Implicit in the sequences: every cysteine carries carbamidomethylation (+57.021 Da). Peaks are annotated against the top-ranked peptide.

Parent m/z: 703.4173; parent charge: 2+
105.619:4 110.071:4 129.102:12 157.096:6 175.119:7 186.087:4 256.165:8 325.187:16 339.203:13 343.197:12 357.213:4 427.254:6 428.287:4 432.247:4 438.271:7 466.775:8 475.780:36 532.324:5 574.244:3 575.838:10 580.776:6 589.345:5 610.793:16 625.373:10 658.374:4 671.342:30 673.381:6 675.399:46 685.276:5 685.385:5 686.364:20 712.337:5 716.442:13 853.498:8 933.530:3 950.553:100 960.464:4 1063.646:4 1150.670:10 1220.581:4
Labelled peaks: 110.071 -> immonium H, 129.102 -> a2, 157.096 -> b2, 175.119 -> y1, 256.165 -> b3, 325.187 -> b4-H2O, 343.197 -> b4, 427.254 -> y8^2, 438.271 -> b5-H2O, 466.775 -> y9-H2O^2, 475.780 -> y9^2, 532.324 -> y10^2, 575.838 -> y11^2, 625.373 -> y12^2, 716.442 -> y7, 853.498 -> y8, 933.530 -> y9-NH3, 950.553 -> y9, 1063.646 -> y10, 1150.670 -> y11
Peptide call: GVVSLPHGTGKVVR
Confidence in the match: 99%
PTMs: none
Formula: C62H108N20O17
Calculated mass: 1404.8201 Da
Mass error: -0.1 ppm
From protein: Large ribosomal subunit protein uL1 (rplA, A0A139L2Y7)

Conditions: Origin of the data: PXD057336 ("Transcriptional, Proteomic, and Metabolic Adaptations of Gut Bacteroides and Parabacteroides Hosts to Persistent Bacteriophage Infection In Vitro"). The study asks how gut Bacteroides and Parabacteroides hosts adapt to persistent phage infection (crAss-like and other phages), allowing phage and host to coexist. Four phage-host pairs were serially co-cultured with phage, or without phage as controls, for 5 days in FAB medium, with 4 biological replicates each. Cell pellets and culture supernatants were collected at mid-log phase on day 5 for proteomics. The peptides come from proteins digested with trypsin. The mass spectrometer used was Orbitrap Exploris 480, with HCD as the fragmentation method.